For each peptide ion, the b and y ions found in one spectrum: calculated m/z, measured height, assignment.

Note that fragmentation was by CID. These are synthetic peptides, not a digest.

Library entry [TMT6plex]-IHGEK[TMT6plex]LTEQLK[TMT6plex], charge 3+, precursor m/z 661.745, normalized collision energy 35
[343.254, 360] b1|[376.276, 320] y1|[480.313, 250] b2|
[489.360, 200] y2|[512.321, 320] b5^2|[537.335, 40] b3|
[568.863, 290] b6^2|[617.418, 340] y3|[619.387, 260] b7^2|
[666.377, 50] b4|[683.908, 589] b8^2|[723.950, 120] y8^2|
[746.461, 210] y4|[747.938, 300] b9^2|[752.461, 559] y9^2|
[804.480, 270] b10^2|[820.990, 999] y10^2|[847.509, 230] y5|
[960.593, 100] y6|[1366.809, 20] b8

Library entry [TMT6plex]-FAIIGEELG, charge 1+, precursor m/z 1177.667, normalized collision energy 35
[377.239, 110] b1|[447.209, 10] y4|[448.276, 320] b2|
[561.360, 559] b3|[674.444, 430] b4|[731.465, 190] b5|
[860.508, 500] b6|[989.551, 999] b7|[1102.635, 729] b8

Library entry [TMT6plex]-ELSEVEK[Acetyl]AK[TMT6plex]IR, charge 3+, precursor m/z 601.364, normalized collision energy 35
[175.119, 50] y1|[288.203, 30] y2|[323.234, 10] y3^2|
[358.753, 30] y4^2|[359.213, 150] b1|[443.805, 999] y5^2|
[472.297, 100] b2|[508.327, 60] y6^2|[543.798, 30] b7^2|
[557.861, 519] y7^2|[559.329, 110] b3|[579.316, 30] b8^2|
[622.382, 40] y8^2|[645.461, 40] y3|[665.898, 130] y9^2|
[688.371, 450] b4|[716.498, 70] y4|[722.440, 470] y10^2|
[757.945, 659] b9^2|[787.440, 320] b5|[814.487, 549] b10^2|
[886.604, 50] y5|[916.482, 310] b6|[1015.646, 30] y6|
[1086.588, 30] b7|[1114.715, 20] y7|[1157.625, 30] b8|
[1243.757, 10] y8|[1330.789, 10] y9

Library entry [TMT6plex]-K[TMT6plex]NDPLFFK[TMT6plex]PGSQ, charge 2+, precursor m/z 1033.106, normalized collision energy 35
[388.183, 20] y4|[587.428, 60] b1|[701.471, 50] b2|
[745.441, 80] y5|[816.498, 999] b3|[839.518, 659] b8^2|
[888.045, 10] b9^2|[892.509, 60] y6|[916.556, 40] b10^2|
[960.072, 130] b11^2|[1039.577, 20] y7|[1173.703, 60] b6|
[1249.714, 579] y9|[1320.772, 70] b7|[1364.741, 20] y10|
[1478.784, 20] y11|[1678.030, 50] b8

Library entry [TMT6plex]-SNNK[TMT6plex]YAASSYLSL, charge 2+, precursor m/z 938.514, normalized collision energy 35
[568.827, 110] b6^2|[604.345, 120] b7^2|[647.861, 190] b8^2|
[691.377, 350] b9^2|[772.909, 789] b10^2|[829.451, 999] b11^2|
[872.967, 559] b12^2|[902.546, 40] b4|[1065.609, 50] b5|
[1136.646, 70] b6|[1207.684, 70] b7|[1294.716, 20] b8|
[1381.748, 20] b9|[1544.811, 10] b10

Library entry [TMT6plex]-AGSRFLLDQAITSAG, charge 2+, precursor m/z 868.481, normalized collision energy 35
[301.207, 30] b1|[335.156, 20] y4|[448.240, 20] y5|
[487.803, 30] b7^2|[545.316, 839] b8^2|[601.362, 30] b4|
[609.346, 290] b9^2|[644.864, 869] b10^2|[646.354, 20] y12^2|
[647.336, 70] y7|[701.406, 999] b11^2|[748.430, 20] b5|
[751.930, 450] b12^2|[795.446, 490] b13^2|[830.965, 360] b14^2|
[974.598, 110] b7|[1089.625, 599] b8|[1217.684, 60] b9|
[1288.721, 120] b10|[1401.805, 150] b11|[1435.754, 30] y14|
[1502.853, 20] b12

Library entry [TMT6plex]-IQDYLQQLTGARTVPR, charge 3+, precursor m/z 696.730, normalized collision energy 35
[272.172, 40] y2|[343.254, 70] b1|[371.240, 30] y3|
[378.727, 10] y7^2|[429.251, 20] y8^2|[471.313, 50] b2|
[472.288, 60] y4|[485.793, 20] y9^2|[549.823, 20] y10^2|
[586.340, 500] b3|[613.852, 30] y11^2|[670.394, 40] y12^2|
[749.403, 240] b4|[751.926, 999] y13^2|[756.448, 20] y7|
[808.952, 120] b12^2|[857.495, 30] y8|[859.475, 100] b13^2|
[862.487, 180] b5|[873.468, 300] y15^2|[909.010, 220] b14^2|
[957.536, 170] b15^2|[970.579, 10] y9|[990.546, 100] b6|
[1118.604, 40] b7|[1231.688, 30] b8

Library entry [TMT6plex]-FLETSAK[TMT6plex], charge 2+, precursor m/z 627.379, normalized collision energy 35
[376.276, 430] y1|[377.239, 969] b1|[382.721, 20] y5^2|
[447.313, 330] y2|[490.323, 490] b2|[534.345, 460] y3|
[635.393, 789] y4|[720.413, 290] b4|[764.435, 709] y5|
[807.445, 210] b5|[877.519, 999] y6|[878.482, 509] b6

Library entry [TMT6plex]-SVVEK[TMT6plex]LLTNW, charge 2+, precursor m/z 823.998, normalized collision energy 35
[317.202, 50] b1|[319.140, 10] y2|[416.271, 60] b2|
[501.323, 150] b5^2|[515.339, 60] b3|[557.865, 350] b6^2|
[614.407, 490] b7^2|[616.366, 20] y8^2|[644.382, 110] b4|
[664.931, 410] b8^2|[721.953, 999] b9^2|[1001.640, 50] b5|
[1003.614, 100] y6|[1114.724, 60] b6|[1132.656, 70] y7|
[1227.808, 70] b7|[1231.725, 70] y8|[1328.855, 30] b8|
[1330.793, 30] y9

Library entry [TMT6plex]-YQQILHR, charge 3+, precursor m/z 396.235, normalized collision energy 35
[156.593, 30] y2^2|[175.119, 80] y1|[213.135, 70] y3^2|
[269.677, 180] y4^2|[312.178, 270] y2|[333.706, 20] y5^2|
[425.262, 999] y3|[506.793, 60] b6^2|[521.292, 210] b2|
[538.346, 330] y4|[649.351, 480] b3|[666.405, 30] y5|
[762.435, 90] b4|[875.519, 20] b5

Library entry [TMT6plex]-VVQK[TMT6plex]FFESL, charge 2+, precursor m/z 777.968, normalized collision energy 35
[329.239, 120] b1|[428.307, 70] b2|[457.315, 130] b4^2|
[530.850, 200] b5^2|[556.366, 70] b3|[604.384, 300] b6^2|
[668.905, 999] b7^2|[712.421, 370] b8^2|[913.624, 40] b4|
[999.571, 100] y6|[1060.692, 30] b5|[1127.630, 120] y7|
[1207.760, 10] b6|[1226.698, 270] y8

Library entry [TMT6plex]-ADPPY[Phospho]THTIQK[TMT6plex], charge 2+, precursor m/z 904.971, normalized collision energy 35
[301.207, 40] b1|[376.276, 30] y1|[416.234, 999] b2|
[504.334, 30] y2|[617.418, 20] y3|[648.831, 30] y8^2|
[697.358, 200] y9^2|[718.466, 20] y4|[855.525, 40] y5|
[956.573, 10] y6|[1296.655, 180] y8|[1393.708, 819] y9|
[1433.666, 20] b10|[1508.735, 10] y10